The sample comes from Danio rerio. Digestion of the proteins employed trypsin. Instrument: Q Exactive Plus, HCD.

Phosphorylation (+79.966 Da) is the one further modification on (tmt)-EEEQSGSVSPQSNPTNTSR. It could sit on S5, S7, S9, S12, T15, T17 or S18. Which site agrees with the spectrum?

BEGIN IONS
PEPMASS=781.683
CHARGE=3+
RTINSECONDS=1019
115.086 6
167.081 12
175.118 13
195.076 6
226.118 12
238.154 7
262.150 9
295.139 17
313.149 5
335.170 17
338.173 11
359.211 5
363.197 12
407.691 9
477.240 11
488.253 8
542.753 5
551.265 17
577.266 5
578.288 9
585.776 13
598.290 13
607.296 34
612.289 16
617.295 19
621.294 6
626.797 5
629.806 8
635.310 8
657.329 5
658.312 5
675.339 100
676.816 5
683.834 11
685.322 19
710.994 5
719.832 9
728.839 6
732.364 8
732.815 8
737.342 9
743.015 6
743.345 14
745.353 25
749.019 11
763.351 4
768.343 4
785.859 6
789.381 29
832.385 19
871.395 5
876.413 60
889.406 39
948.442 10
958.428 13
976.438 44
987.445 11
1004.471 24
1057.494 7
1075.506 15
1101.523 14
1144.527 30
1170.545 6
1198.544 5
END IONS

S9 is the modified position, so the peptide reads (tmt)-EEEQSGSVS(ph)PQSNPTNTSR. Ion evidence (b7 at 976.438 and b8 at 1075.506) fits S9, not S7. Take y10(2+) at 551.265, y8 at 876.413 and y9 at 1004.471: this evidence fits S9 and not S12. Take b5 at 832.385, b6 at 889.406 and b7 at 976.438: this evidence fits S9 and not S5.

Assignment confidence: 0.99
Fragment annotation: y6 at 675.34, y8 at 876.41, b7 at 976.44, b6 at 889.41, b9-H3PO4 at 1144.53, y7 at 789.38, b4 at 745.35, y9 at 1004.47, b5 at 832.39, b3 at 617.30, y10(2+) at 551.27, int(PQS-H2O) at 295.14, b8 at 1075.51, y10 at 1101.52, b7-H2O at 958.43, y1 at 175.12, y11-H3PO4(2+) at 585.78, int(PQ) at 226.12, y3 at 363.20, y6(2+) at 338.17, y9-NH3 at 987.45, y4 at 477.24, precursor-H3PO4(3+) at 749.02, a7 at 948.44, y5 at 578.29, y2 at 262.15, y12-H3PO4(2+) at 635.31, b2 at 488.25, b8-H2O at 1057.49, y11-H3PO4 at 1170.55, y6-NH3 at 658.31, b1 at 359.21, int(PQS) at 313.15, b6-H2O at 871.40, y10-NH3(2+) at 542.75, y6-H2O at 657.33